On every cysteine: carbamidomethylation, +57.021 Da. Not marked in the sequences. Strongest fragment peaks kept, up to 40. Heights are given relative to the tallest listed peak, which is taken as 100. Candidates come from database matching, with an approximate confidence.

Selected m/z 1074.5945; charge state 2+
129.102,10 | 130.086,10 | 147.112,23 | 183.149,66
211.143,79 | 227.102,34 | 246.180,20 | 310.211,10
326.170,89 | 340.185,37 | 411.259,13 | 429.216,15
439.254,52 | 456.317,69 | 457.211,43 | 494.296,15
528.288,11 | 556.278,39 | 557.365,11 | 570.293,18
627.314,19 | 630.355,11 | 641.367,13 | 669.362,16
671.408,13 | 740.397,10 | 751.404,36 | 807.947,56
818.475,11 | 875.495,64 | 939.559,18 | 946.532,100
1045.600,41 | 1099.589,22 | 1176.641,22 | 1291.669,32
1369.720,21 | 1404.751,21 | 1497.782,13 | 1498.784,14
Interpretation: VLPELVQGNVCPLVNEVLR (0.90)
Elemental formula: C95H162N26O28S
Error: -1.3 ppm
Matched intensity: 15%
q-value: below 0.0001
Protein match: BPI fold-containing family A member 1 (BPIFA1, Q9NP55)
Fragment ions:
- b4, 439.25
- y9, 1099.59
- y12, 1369.72
- y8, 939.56
- y13 M+1, 1498.78
- y13, 1497.78
- a4, 411.26
- b8-H2O, 818.48
- y5, 630.36
- b3, 310.21

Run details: Species in the dataset: Mycobacterium tuberculosis and Homo sapiens. Experimental condition: extract: FASP tryptic digest. Cleavage enzyme: trypsin. The mass spectrometer used was Q Exactive, with HCD as the fragmentation method.